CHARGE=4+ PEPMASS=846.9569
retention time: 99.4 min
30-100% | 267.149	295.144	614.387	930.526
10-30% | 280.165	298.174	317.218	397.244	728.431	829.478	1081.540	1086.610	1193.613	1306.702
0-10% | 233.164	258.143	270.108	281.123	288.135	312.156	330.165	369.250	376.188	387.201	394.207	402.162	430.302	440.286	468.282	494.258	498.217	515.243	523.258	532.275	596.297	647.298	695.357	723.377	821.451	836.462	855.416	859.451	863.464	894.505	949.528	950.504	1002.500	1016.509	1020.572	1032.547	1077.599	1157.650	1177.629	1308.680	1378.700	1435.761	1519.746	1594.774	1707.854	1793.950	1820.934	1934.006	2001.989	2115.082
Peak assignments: 317.218 y3 +VAK, 430.302 y4 +L, 614.387 y6 +PS, 728.431 y7 +N, 829.478 y8 +T, 930.526 y9 +T, 1086.610 y11 +GV, 1157.650 y12 +A, 295.144 b2 +FF, 523.258 b4 +ID, 2001.989 b18, 2115.082 b19 +L, 695.357 b12-H2O^2, 267.149 a2, 280.165 PSL-H2O internal, 298.174 PSL internal, 312.156 IDT-H2O internal, 330.165 IDT internal, 376.188 FID internal, 397.244 PSLV internal, 402.162 DTAN internal, 468.282 PSLVA internal
Top candidate: FFIDTANLDEIKEAHSLGLLAGVTTNPSLVAK
Chance of being right: 90%
Modifications: none
Theoretical neutral mass: 3383.7977 Da
Backbone bonds with an ion: 12 of 31
Protein: Probable transaldolase (fsa, A0A0B6ASN5)
Species: Priestia megaterium
Order not fixed by the main ion series: I3-D4, T5-G18, G22-V23, P27-S28, V30-K32
Apparently also in the isolation window: GLSIGHASPEAAEGGPLAFVEDGDHIVIDIEDR, charge 4, m/z 847.42; its peaks: 258.143 b3, 532.275 y4, 647.298 y5, 723.377 b8, 859.451 y7

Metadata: In terms of species, the sample is from Priestia megaterium NBRC 15308 = ATCC 14581. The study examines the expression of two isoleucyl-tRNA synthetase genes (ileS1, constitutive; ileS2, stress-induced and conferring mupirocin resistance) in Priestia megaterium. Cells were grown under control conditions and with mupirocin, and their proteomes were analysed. The sample: strain: NBRC 15308 (ATCC 14581). Protein cleavage by trypsin. MS used: Q Exactive.